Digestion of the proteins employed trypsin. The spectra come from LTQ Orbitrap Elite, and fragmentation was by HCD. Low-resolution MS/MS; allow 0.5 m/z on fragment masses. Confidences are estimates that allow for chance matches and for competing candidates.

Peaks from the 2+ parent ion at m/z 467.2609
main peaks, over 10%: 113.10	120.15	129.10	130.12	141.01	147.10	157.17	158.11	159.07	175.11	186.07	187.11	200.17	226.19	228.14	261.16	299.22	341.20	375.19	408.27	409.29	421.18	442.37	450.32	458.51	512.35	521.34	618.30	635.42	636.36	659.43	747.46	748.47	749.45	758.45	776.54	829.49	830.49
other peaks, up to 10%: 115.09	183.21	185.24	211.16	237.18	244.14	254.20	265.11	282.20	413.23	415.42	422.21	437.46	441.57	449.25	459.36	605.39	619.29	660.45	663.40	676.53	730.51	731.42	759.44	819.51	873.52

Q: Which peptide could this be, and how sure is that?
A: {"NAINIFNK": "99%"}

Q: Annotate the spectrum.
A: immonium F (120.15), y1-H2O (129.10), y1 (147.10), a2 (158.11), b2 (186.07), y2-NH3 (244.14), y2 (261.16), b3-NH3 (282.20), b3 (299.22), y3 (408.27), y3 iso1 (409.29), b4 (413.23), precursor-H2O++ (458.51), y4 (521.34), y5 (635.42), y5 iso1 (636.36), y6 (748.47), y6 iso1 (749.45), y7 (819.51)